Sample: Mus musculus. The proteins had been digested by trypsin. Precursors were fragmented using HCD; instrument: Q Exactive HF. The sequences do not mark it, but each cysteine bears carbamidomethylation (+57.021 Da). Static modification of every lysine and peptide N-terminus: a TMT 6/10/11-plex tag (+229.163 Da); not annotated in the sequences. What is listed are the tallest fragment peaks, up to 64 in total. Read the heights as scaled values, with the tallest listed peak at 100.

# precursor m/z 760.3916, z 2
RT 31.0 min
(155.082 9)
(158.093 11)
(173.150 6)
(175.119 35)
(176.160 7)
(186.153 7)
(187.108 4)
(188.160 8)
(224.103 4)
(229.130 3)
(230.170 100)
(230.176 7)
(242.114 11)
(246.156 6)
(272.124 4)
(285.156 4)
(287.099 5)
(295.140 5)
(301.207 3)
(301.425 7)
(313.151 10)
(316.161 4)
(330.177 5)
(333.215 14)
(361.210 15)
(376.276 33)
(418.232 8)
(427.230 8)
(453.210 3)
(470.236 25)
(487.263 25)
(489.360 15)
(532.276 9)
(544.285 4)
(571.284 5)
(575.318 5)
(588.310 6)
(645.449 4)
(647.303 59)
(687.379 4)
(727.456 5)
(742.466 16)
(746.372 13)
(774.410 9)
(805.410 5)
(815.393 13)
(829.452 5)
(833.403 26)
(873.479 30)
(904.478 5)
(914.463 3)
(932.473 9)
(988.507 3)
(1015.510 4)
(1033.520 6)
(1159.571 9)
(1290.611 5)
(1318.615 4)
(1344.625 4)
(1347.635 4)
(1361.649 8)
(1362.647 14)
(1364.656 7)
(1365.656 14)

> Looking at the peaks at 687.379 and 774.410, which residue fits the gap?
The gap is 87.031, which matches serine (S), residue mass 87.032.

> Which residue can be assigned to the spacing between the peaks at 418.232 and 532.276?
gap=114.044; residue=asparagine (N); residue mass=114.043

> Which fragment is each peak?
175.119 y1, 246.156 y2, 487.263 y5, 588.310 y6, 687.379 y7, 774.410 y8, 873.479 y9, 988.507 y10, 1159.571 y12, 361.210 b1, 418.232 b2, 532.276 b3, 647.303 b4, 746.372 b5, 833.403 b6, 932.473 b7, 1033.520 b8, 158.093 y1-NH3, 229.130 y2-NH3, 316.161 y3-NH3, 470.236 y5-NH3, 571.284 y6-NH3, 815.393 b6-H2O, 914.463 b7-H2O, 1015.510 b8-H2O, 333.215 a1, 805.410 a6, 904.478 a7, 155.082 PG internal, 187.108 VS internal, 224.103 PGS-H2O internal, 242.114 PGS internal, 287.099 GND internal, 313.151 PGSA internal, 230.170 tag ion

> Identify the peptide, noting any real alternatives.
{"MGNDVSVTPGSAR": "99%"}